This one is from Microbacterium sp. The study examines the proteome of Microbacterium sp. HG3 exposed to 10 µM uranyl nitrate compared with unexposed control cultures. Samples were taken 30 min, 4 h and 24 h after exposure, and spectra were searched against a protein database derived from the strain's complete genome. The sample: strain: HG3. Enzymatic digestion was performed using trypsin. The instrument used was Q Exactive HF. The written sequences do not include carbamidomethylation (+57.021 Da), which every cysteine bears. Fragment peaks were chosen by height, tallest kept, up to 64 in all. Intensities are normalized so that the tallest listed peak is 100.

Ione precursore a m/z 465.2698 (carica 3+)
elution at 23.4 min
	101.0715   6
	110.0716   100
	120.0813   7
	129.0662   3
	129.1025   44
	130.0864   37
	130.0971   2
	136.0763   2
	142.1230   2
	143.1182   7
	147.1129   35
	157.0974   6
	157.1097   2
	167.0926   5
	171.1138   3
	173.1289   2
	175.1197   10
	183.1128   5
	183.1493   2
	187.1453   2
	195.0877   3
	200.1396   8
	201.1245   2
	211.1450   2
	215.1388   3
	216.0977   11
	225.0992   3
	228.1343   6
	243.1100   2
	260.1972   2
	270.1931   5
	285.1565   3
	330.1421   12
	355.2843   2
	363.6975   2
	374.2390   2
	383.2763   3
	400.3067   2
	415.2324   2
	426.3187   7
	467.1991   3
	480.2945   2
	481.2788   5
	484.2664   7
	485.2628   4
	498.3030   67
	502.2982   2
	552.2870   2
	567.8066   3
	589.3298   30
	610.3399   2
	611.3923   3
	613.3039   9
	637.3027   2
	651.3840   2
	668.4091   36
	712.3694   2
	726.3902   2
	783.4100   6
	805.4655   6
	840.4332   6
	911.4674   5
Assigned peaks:
| m/z | ion |
|---|---|
| 147.11 | y1 +K |
| 260.20 | y2 +I |
| 374.24 | y3 +N |
| 502.30 | y4 +Q |
| 589.33 | y5 +S |
| 726.39 | y6 +H |
| 363.70 | y6^2 |
| 783.41 | y7 +G |
| 270.19 | b2 +RL |
| 383.28 | b3 +I |
| 498.30 | b4 +D |
| 611.39 | b5 +L |
| 668.41 | b6 +G |
| 805.47 | b7 +H |
| 567.81 | b10^2 +SQN |
| 129.10 | y1-H2O |
| 130.09 | y1-NH3 |
| 610.34 | y11-H2O^2 |
| 480.29 | b4-H2O |
| 481.28 | b4-NH3 |
| 651.38 | b6-NH3 |
| 355.28 | a3 |
| 143.12 | internal LG-CO |
| 167.09 | internal GH-CO |
| 171.11 | internal LG |
| 195.09 | internal GH |
| 200.14 | internal NI-CO |
| 216.10 | internal SQ |
| 225.10 | internal HS |
| 228.13 | internal NI |
| 243.11 | internal QN |
| 330.14 | internal SQN |
| 467.20 | internal HSQN |
| 101.07 | Q immonium |
| 110.07 | H immonium |
Peptide call: RLIDLGHSQNIK [99%]
Modifications: none; Elemental formula: C60H104N20O18; Calculated mass: 1392.7837 Da; Cleavages seen: 10 of 11; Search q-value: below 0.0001
Another precursor seems to contribute: VGVQVAGAVETAHR (3+, m/z 465.25): b2 157.10, y1 175.12, y4 484.27, y5 613.30, y6 712.37, y8 840.43, y9 911.47